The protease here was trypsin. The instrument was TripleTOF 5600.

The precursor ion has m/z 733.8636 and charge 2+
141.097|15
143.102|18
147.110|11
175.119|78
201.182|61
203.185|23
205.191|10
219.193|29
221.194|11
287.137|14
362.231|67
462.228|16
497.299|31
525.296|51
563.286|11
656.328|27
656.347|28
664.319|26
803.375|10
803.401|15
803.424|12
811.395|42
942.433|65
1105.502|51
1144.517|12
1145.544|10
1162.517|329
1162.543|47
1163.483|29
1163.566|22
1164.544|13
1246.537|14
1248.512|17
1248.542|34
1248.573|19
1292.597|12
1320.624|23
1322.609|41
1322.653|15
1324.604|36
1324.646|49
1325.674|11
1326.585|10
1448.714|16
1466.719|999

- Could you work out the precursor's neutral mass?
  (m/z − 1.00728) × 2 = 1465.713 Da.

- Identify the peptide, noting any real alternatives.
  {"(itraq8)-GYMFTTSAER": 0.99}

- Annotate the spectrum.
  y1 = 175.119, y4 = 462.228, y5 = 563.286, y6 = 664.319, y7 = 811.395, y8 = 942.433, y9 = 1105.502, b1 = 362.231, b2 = 525.296, b3 = 656.347, b4 = 803.401, b8 = 1163.566, b9 = 1292.597, y2-NH3 = 287.137, b8-H2O = 1145.544, a2 = 497.299, parent = 1466.719

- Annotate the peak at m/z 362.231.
  m/z: 362.231 | Ion: b1 | Description: the first residue (G), charge 1+

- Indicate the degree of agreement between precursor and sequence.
  Calc. m/z 733.8662, error -3.5 ppm.

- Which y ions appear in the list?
  y1, y4, y5, y6, y7, y8 and y9.

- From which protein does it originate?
  Actin (Ahy_A10g048551, A0A445B5F8), residues 199 to 208 (shared; other genes: 3).